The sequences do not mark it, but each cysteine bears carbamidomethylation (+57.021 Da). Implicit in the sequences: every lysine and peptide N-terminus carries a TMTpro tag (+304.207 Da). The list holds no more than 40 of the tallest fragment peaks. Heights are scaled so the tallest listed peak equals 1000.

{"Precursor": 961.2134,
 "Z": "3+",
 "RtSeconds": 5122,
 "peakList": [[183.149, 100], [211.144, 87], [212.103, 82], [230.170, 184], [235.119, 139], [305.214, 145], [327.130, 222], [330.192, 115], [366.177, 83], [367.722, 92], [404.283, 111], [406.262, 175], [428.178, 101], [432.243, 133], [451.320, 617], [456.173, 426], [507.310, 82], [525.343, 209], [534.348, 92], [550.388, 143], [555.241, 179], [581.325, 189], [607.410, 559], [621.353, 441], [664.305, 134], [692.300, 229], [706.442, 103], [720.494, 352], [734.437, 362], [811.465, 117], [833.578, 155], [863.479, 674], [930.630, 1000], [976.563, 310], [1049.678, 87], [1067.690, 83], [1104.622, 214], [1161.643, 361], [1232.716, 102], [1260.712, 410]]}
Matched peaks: 451.320 is y1 +K; 550.388 is y2 +V; 607.410 is y3 +G; 720.494 is y4 +L; 833.578 is y5 +L; 930.630 is y6 +P; 1067.690 is y7 +H; 534.348 is y7^2; 811.465 is y12^2; 406.262 is b1 +T; 507.310 is b2 +T; 621.353 is b3 +N; 734.437 is b4 +I; 863.479 is b5 +E; 976.563 is b6 +L; 1104.622 is b7 +Q; 1161.643 is b8 +G; 1260.712 is b9 +V; 706.442 is a4; 1232.716 is a9; 183.149 is int PL-CO; 211.144 is int PL; 212.103 is int PN; 235.119 is int HP; 327.130 is int PND; 366.177 is int EVH; 456.173 is int PNDE; 555.241 is int PNDEV; 692.300 is int PNDEVH; 305.214 is intact tag
Candidates:
1. TTNIELQGVPNDEVHPLLGVK | 99%
Calculated monoisotopic mass: 2880.6206 Da
Bonds covered: 16 of 20
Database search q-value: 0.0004
Protein match: Retinoblastoma-binding protein 5 (Rbbp5, A6IC52)
Taxon: Rattus norvegicus
Measured neutral mass: 2880.618 Da

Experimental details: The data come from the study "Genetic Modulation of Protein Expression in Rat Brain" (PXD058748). The material is from Rattus norvegicus. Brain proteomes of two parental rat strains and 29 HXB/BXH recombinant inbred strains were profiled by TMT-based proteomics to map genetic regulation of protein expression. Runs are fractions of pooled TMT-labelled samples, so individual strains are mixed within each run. Recorded for this sample: material: whole brain. Enzymatic digestion was performed using trypsin. The instrument was Orbitrap Fusion, and the fragmentation method was HCD.